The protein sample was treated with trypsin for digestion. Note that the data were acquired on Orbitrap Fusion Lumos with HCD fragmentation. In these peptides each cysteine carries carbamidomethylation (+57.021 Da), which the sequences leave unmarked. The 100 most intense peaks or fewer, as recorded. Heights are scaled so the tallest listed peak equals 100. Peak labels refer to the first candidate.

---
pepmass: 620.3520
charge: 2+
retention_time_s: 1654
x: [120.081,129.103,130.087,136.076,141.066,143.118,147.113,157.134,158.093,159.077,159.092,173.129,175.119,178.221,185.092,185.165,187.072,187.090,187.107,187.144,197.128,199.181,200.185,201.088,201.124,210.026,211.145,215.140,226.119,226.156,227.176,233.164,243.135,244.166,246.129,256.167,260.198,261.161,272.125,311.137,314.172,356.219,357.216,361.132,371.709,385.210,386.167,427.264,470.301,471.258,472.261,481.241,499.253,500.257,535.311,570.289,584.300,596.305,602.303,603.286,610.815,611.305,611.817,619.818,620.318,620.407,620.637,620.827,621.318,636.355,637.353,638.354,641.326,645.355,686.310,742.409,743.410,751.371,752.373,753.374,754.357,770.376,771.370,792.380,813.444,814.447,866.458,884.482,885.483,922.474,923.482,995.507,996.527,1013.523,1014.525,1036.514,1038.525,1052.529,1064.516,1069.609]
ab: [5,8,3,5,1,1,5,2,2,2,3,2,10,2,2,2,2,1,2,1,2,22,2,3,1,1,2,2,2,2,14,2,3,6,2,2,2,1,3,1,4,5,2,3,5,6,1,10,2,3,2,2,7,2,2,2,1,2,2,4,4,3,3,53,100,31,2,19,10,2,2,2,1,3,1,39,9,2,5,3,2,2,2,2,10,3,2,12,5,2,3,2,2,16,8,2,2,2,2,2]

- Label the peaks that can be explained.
  147.11 (y_1 +K), 244.17 (y_2 +P), 645.36 (y_7), 742.41 (y_8 +P), 371.71 (y_8(2+)), 813.44 (y_9 +A), 884.48 (y_10 +A), 1013.52 (y_11 +E), 227.18 (b_2 +LL), 356.22 (b_3 +E), 996.53 (b_11), 129.10 (y_1-18), 130.09 (y_1-17), 226.16 (y_2-18), 314.17 (y_7-18(2+)), 866.46 (y_10-18), 995.51 (y_11-18), 199.18 (a_2), 185.09 (PS internal), 201.09 (EA internal), 211.15 (LP internal), 215.14 (LE-28 internal), 243.14 (LE internal), 272.13 (EAA internal), 385.21 (LEAA internal), 386.17 (PSGSG internal), 499.25 (PSGSGL internal), 200.19 (a_2+i), 500.26 (PSGSGL internal+i), 743.41 (y_8+i), 814.45 (y_9+i), 885.48 (y_10+i), 1014.53 (y_11+i)

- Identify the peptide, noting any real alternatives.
  * LLEAAPSGSGLPK (very strong)